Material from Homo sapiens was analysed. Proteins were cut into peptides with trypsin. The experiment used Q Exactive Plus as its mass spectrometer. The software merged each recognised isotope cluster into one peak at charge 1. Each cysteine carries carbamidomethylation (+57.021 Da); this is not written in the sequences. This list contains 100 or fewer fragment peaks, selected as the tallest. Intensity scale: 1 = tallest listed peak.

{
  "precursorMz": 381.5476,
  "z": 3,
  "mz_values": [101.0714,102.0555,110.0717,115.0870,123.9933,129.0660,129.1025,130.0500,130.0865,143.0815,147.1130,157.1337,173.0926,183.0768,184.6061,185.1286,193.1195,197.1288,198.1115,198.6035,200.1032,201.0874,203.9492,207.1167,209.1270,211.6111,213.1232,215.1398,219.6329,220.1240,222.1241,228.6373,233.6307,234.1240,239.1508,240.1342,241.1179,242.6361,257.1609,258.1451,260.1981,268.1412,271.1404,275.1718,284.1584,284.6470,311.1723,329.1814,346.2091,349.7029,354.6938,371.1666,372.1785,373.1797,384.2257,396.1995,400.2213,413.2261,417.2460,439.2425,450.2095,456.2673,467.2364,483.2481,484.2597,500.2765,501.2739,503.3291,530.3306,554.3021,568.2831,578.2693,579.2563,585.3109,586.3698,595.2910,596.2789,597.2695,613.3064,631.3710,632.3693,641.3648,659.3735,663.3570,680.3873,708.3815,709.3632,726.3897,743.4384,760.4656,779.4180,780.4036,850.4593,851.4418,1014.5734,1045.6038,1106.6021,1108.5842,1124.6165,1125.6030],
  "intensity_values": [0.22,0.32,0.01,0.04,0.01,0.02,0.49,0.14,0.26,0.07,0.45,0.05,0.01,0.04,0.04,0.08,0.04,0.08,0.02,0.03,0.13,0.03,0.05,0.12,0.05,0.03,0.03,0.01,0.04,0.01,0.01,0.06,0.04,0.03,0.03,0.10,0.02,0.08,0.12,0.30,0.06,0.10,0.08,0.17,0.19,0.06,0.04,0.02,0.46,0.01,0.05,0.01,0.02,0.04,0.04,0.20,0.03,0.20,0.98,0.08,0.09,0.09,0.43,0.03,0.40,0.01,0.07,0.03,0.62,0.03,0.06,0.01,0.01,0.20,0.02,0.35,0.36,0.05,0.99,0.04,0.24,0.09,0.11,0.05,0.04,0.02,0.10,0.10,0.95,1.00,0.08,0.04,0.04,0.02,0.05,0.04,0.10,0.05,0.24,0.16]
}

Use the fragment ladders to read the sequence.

The precursor sits at m/z 381.5476 with charge 3+, so the neutral mass is 1141.621 Da.

Stepping through the y ions from the C-terminus, beginning from water plus a proton (19.018):
y1 147.1130: +128.0952 = K
y2 275.1718: +128.0588 = Q
y3 346.2091: +71.0373 = A
y4 417.2460: +71.0369 = A
y5 530.3306: +113.0846 = L/I
y6 659.3735: +129.0429 = E
y? 1014.5734: +355.1999 = an unassigned stretch
What is left from the last y ion to MH+: 128.05 = Q

b series | from N-terminus | start H+ (1.007):
b? 413.2261: +412.2188 = an unassigned stretch
b? 484.2597: +71.0336 = A
b? 613.3064: +129.0467 = E
b? 726.3897: +113.0833 = L/I

Across the two ladders, b 413.2261 to the complement of y 1014.5734: 284.16 = a gap that fits Q + R (order open)

Partial sequence: Q[284.16]AELAAQK. L is written for L/I.

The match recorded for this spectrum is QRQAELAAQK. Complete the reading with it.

RQ weighs 284.160, for the gap of 284.16.
The peptide's calculated mass is 1141.620 Da.

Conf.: 99%
Peak labels: 101.0714 [a1], 102.0555 [imm(E)], 115.0870 [int(AA-CO)], 129.1025 [y1-H2O], 130.0865 [y1-NH3], 143.0815 [int(AA)], 147.1130 [y1], 157.1337 [int(LA-CO)], 173.0926 [int(AE-CO)], 183.0768 [int(AE-H2O)], 185.1286 [int(LA)], 198.1115 [b3-H2O^2+], 198.6035 [b3-NH3^2+], 200.1032 [int(QA)], 201.0874 [int(AE)], 207.1167 [b3^2+], 209.1270 [y4^2+], 233.6307 [b4-H2O^2+], 234.1240 [b4-NH3^2+], 242.6361 [b4^2+], 257.1609 [y2-H2O], 258.1451 [y2-NH3], 268.1412 [b2-NH3], 271.1404 [int(AAQ)], 275.1718 [y2], 329.1814 [y3-NH3], 346.2091 [y3], 354.6938 [b6-H2O^2+], 384.2257 [int(LAAQ)], 396.1995 [b3-NH3], 400.2213 [y4-NH3], 413.2261 [b3], 417.2460 [y4], 456.2673 [a4], 467.2364 [b4-NH3], 484.2597 [b4], 530.3306 [y5], 585.3109 [a5], 595.2910 [b5-H2O], 596.2789 [b5-NH3], 613.3064 [b5], 641.3648 [y6-H2O], 659.3735 [y6], 708.3815 [b6-H2O], 709.3632 [b6-NH3], 726.3897 [b6], 779.4180 [b7-H2O], 780.4036 [b7-NH3], 850.4593 [b8-H2O], 851.4418 [b8-NH3], 1014.5734 [y9]